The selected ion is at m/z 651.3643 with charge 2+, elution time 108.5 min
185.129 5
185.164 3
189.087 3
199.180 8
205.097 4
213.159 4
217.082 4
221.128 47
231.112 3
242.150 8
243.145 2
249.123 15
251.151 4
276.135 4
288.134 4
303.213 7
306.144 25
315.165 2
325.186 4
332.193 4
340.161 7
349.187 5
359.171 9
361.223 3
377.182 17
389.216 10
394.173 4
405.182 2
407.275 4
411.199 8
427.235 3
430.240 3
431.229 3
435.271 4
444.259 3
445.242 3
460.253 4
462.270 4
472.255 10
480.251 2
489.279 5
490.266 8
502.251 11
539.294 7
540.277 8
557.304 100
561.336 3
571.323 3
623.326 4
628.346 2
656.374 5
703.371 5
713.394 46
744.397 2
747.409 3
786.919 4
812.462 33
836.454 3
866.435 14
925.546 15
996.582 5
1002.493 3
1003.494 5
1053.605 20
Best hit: TFGALVGVPAGNAK - confident
Mass error: +0.1 ppm; From protein: Uncharacterized protein (CT1804, Q8KBI3); Position in protein: 260-273; Protein's organism: Chlorobaculum tepidum; Observed mass: 1300.714 Da
Matched peaks:
185.129 5 internal-AL
185.164 3 internal-LV-CO
189.087 3 none
199.180 8 none
205.097 4 internal-FG
213.159 4 internal-LV
217.082 4 none
221.128 47 a2
231.112 3 b2-H2O
242.150 8 internal-GAL
243.145 2 none
249.123 15 b2
251.151 4 none
276.135 4 internal-FGA
288.134 4 b3-H2O
303.213 7 none
306.144 25 b3
315.165 2 y3-NH3
325.186 4 internal-GVPA
332.193 4 y3
340.161 7 internal-PAGN
349.187 5 a4
359.171 9 b4-H2O
361.223 3 none
377.182 17 b4
389.216 10 y4
394.173 4 none
405.182 2 none
407.275 4 none
411.199 8 internal-PAGNA
427.235 3 none
430.240 3 none
431.229 3 none
435.271 4 none
444.259 3 none
445.242 3 none
460.253 4 y5
462.270 4 a5
472.255 10 b5-H2O
480.251 2 none
489.279 5 none
490.266 8 b5
502.251 11 none
539.294 7 none
540.277 8 y6-NH3
557.304 100 y6
561.336 3 none
571.323 3 b6-H2O
623.326 4 none
628.346 2 b7-H2O
656.374 5 y7
703.371 5 none
713.394 46 y8
744.397 2 none
747.409 3 none
786.919 4 none
812.462 33 y9
836.454 3 none
866.435 14 none
925.546 15 y10
996.582 5 y11
1002.493 3 none
1003.494 5 none
1053.605 20 y12

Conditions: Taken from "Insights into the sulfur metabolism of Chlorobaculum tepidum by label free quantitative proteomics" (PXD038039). Biological source: Chlorobaculum tepidum TLS. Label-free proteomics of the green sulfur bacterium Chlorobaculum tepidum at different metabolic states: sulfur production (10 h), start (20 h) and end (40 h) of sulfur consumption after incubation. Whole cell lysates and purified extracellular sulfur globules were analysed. Sample details: material: whole cell lysate; time: 40 hours post incubation. The enzyme used for digestion was trypsin. Method used for fragmentation: HCD.